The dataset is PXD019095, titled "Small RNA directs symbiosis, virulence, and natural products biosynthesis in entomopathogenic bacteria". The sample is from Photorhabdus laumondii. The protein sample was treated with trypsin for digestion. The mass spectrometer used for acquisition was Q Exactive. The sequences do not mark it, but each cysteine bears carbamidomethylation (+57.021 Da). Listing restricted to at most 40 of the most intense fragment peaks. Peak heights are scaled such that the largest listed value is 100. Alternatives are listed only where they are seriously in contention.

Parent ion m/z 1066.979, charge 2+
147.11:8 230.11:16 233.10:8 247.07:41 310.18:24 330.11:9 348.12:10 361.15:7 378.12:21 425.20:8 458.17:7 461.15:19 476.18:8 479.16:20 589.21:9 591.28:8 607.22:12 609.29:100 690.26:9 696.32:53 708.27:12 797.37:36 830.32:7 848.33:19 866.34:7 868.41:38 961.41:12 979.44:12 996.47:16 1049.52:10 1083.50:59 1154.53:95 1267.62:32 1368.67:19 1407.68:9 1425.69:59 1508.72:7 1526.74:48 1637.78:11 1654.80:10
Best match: MDMTQTGTIASQATSPSDYK
Reliability: high, 99%
PTMs: none
Formula: C87H141N23O35S2
Explained intensity: 96%
Cleavages seen: 17 of 19
From protein: HAAAP family serine/threonine permease (GPY51_00505, A0A6L9JKY9)
Residues: 1-20
Peak labels: y5 = 609.29; y11 = 1154.53; y14 = 1425.69; y10 = 1083.50; y6 = 696.32; y15 = 1526.74; b2 = 247.07; y8 = 868.41; y7 = 797.37; y12 = 1267.62; y2 = 310.18; b3 = 378.12; b4 = 479.16; b8-H2O = 848.33; y13 = 1368.67; b4-H2O = 461.15; int. TQ = 230.11; y9 = 996.47; b6 = 708.27; b9-H2O = 961.41; b5 = 607.22; y16-NH3 = 1637.78; int. DMT = 348.12; y16 = 1654.80; b5-H2O = 589.21; int. DMT-H2O = 330.11; b6-H2O = 690.26; y14-H2O = 1407.68; int. MT = 233.10; int. DMTQ = 476.18; y1 = 147.11; y5-H2O = 591.28; y3 = 425.20; y15-H2O = 1508.72; b8 = 866.34; int. MTQ = 361.15